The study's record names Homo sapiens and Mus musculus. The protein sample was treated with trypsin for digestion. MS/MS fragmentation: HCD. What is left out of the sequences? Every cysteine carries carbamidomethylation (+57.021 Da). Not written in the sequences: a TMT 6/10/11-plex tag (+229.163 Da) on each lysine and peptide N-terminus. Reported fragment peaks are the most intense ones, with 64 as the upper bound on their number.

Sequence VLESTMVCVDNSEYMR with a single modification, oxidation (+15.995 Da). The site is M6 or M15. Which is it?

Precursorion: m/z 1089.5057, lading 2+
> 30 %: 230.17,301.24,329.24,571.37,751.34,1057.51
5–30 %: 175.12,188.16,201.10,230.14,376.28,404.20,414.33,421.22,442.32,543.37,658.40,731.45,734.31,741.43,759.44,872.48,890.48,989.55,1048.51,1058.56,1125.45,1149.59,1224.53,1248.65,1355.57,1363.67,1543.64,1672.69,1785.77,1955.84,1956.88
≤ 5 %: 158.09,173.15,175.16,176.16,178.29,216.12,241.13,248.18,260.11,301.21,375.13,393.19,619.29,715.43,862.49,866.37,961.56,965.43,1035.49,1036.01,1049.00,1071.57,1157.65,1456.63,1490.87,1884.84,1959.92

The site turns out to be M15: VLESTMVCVDNSEYM[Oxidation]R. Placement on M15 fits b6 at 890.48, b7 at 989.55 and b10 at 1363.67; placement on M6 does not.

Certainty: 0.99
Ion assignments: 175.12 -> y1 | 329.24 -> b1 | 442.32 -> b2 | 571.37 -> b3 | 658.40 -> b4 | 759.44 -> b5 | 890.48 -> b6 | 989.55 -> b7 | 1149.59 -> b8 | 1248.65 -> b9 | 1363.67 -> b10 | 158.09 -> y1-NH3 | 421.22 -> y3-CH4SO | 751.34 -> y6-CH4SO | 965.43 -> y8-CH4SO | 1125.45 -> y9-CH4SO | 1224.53 -> y10-CH4SO | 1355.57 -> y11-CH4SO | 1456.63 -> y12-CH4SO | 1543.64 -> y13-CH4SO | 1672.69 -> y14-CH4SO | 1785.77 -> y15-CH4SO | 741.43 -> b5-H2O | 872.48 -> b6-H2O | 301.24 -> a1 | 414.33 -> a2 | 543.37 -> a3 | 731.45 -> a5 | 862.49 -> a6 | 961.56 -> a7 | 1057.51 -> p-CH4SO++ | 375.13 -> internal-CVD | 230.17 -> cleaved tag